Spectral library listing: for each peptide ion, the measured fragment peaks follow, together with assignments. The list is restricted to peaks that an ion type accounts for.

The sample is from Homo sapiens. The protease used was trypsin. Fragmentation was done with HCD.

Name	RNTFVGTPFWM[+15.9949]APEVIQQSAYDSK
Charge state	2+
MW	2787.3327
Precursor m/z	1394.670
M/Z;Relative intensity [%];annotation
129.10;15;y1-H2O
136.08;8;imm Y
234.14;33;y2
349.17;15;y3
512.24;29;y4
519.27;8;b4
583.27;18;y5
618.34;26;b5
670.30;38;y6
748.41;17;a7
776.40;68;b7
926.42;24;y8
1020.53;22;b9
1039.50;30;y9
1178.60;24;a10
1206.61;27;b10
1353.64;30;b11
1354.65;32;b11 isotope
1360.67;25;b12-CH4SO
1362.68;100;precursor-CH4SO++
1424.68;32;b12
1435.71;20;y13
1749.85;8;b15
1862.92;18;b16
Reliability: very strong, 99%

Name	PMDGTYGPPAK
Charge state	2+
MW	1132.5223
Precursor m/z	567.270
M/Z;Relative intensity [%];annotation
129.10;18;y1-H2O
130.09;4;y1-NH3
136.08;7;imm Y
147.11;10;y1
201.11;54;a2
201.12;3;y2-NH3
218.15;9;y2
229.10;19;b2
315.20;8;y3
323.17;3;int(GPPA)
344.13;13;b3
412.26;28;y4
469.28;23;y5
558.27;8;precursor-H2O++
632.34;19;y6
704.28;3;b7-H2O
733.38;7;y7
790.41;33;y8
905.44;100;y9
1036.48;46;y10
Reliability: very strong, 99%